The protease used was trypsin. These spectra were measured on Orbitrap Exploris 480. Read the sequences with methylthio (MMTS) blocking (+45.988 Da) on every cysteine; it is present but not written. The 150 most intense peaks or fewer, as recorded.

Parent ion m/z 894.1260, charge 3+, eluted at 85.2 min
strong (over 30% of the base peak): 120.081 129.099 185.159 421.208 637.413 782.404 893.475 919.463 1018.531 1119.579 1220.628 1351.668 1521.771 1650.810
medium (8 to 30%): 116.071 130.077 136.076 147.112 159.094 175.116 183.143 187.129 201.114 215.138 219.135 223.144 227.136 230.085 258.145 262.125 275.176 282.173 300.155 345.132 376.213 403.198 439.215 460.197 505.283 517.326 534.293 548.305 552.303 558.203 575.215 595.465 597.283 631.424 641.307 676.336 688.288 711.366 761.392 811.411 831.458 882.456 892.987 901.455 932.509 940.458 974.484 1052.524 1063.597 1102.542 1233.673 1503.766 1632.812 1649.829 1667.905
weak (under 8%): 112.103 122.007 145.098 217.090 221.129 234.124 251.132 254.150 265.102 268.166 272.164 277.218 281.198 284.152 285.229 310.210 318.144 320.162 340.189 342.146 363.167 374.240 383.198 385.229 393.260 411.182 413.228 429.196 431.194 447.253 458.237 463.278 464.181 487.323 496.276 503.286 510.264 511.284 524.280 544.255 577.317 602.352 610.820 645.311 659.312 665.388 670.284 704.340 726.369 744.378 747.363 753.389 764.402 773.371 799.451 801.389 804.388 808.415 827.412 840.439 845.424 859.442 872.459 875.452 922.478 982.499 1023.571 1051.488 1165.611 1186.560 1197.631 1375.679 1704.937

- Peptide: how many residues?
  Number of residues: 24.

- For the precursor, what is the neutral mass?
  2679.356 Da, where the mass equals 3 times (m/z − 1.00728).

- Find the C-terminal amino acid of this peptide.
  Lysine, symbol K.

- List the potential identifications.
  VINDNFTIIEGLMTTVHAYTATQK
Match confidence: 99%
Not ruled out: none

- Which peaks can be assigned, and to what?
  147.112 y1 | 447.253 y4 | 548.305 y5 | 711.366 y6 | 782.404 y7 | 919.463 y8 | 1018.531 y9 | 1119.579 y10 | 1220.628 y11 | 610.820 y11^2+ | 1351.668 y12 | 676.336 y12^2+ | 1521.771 y14 | 761.392 y14^2+ | 1650.810 y15 | 882.456 y16^2+ | 804.388 b7 | 258.145 y2-NH3 | 901.455 y8-H2O | 1503.766 y14-H2O | 1632.812 y15-H2O | 300.155 internal IEG | 363.167 internal NFT | 403.198 internal GLMT | 431.194 internal EGLM | 120.081 imm. F | 136.076 imm. Y

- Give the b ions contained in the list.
  b7.

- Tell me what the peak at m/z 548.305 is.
  The peak at m/z 548.305 belongs to y5, i.e. the last 5 residues (TATQK), charge 1+.

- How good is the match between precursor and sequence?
  Compared with the calculated m/z (894.1265), the error amounts to -0.6 ppm.

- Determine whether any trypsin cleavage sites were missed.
  No, none.